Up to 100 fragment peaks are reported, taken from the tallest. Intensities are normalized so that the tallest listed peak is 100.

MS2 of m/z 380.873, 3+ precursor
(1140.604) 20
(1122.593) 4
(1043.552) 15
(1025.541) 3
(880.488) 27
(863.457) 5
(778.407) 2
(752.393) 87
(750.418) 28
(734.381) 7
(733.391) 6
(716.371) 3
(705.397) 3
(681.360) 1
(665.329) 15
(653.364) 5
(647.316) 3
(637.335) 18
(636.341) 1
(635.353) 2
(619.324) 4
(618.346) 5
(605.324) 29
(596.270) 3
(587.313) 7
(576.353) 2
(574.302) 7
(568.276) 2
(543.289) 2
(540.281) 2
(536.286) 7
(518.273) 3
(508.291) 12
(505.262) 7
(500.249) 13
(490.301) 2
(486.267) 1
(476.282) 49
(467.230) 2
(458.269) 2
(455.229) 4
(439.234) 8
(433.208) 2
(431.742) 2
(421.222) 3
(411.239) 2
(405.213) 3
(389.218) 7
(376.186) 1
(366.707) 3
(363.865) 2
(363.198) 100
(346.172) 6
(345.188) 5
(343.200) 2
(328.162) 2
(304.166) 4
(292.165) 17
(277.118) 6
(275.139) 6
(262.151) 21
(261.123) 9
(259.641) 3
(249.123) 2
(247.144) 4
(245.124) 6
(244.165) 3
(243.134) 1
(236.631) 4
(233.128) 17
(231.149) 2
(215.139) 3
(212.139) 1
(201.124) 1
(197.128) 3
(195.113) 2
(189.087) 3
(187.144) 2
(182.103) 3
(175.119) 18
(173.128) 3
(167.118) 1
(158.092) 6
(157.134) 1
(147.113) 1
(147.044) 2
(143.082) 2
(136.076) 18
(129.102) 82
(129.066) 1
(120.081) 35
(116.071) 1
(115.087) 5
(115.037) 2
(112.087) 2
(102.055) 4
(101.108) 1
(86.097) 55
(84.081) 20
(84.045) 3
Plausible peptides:
1. PYKFEITSR - 99%
Chemical formula: C53H81N13O15
Calculated mass: 1139.5975 Da
Bond coverage: 8 of 8
Protein's organism: Nitrososphaera viennensis
Neutral mass: 1139.597 Da
Cleavage: one end was not made by the enzyme
Stretches of unproven order: none
Fragment matches: 175.119 [y1 +R], 262.151 [y2 +S], 363.198 [y3 +T], 182.103 [y3²⁺], 476.282 [y4 +I], 605.324 [y5 +E], 752.393 [y6 +F], 880.488 [y7 +K], 1043.552 [y8 +Y], 261.123 [b2 +PY], 389.218 [b3 +K], 195.113 [b3²⁺], 536.286 [b4 +F], 665.329 [b5 +E], 778.407 [b6 +I], 158.092 [y1-NH3], 245.124 [y2-NH3], 345.188 [y3-H2O], 346.172 [y3-NH3], 458.269 [y4-H2O], 587.313 [y5-H2O], 734.381 [y6-H2O], 863.457 [y7-NH3], 431.742 [y7-H2O²⁺], 1025.541 [y8-H2O], 518.273 [b4-H2O], 259.641 [b4-H2O²⁺], 647.316 [b5-H2O], 233.128 [a2], 508.291 [a4], 637.335 [a5], 750.418 [a6], 1140.604 [prec], 187.144 [int(IT-CO)], 189.087 [int(TS)], 197.128 [int(IT-H2O)], 215.139 [int(IT)], 243.134 [int(EI)], 249.123 [int(FE-CO)], 277.118 [int(FE)], 292.165 [int(YK)], 405.213 [int(KFE)], 439.234 [int(YKF)], 568.276 [int(YKFE)], 84.045 [immonium E-H2O], 84.081 [immonium K-NH3], 86.097 [immonium L/I], 101.108 [immonium K], 102.055 [immonium E], 112.087 [immonium R-NH3], 120.081 [immonium F], 136.076 [immonium Y]

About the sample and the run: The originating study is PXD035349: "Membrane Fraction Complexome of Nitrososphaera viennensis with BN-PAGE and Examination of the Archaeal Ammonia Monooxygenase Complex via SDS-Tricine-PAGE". Sample from Nitrososphaera viennensis EN76. Protease used: trypsin. Instrument of acquisition: Q Exactive HF. Fragment m/z values are singly charged equivalents where a charge could be assigned, and as recorded otherwise.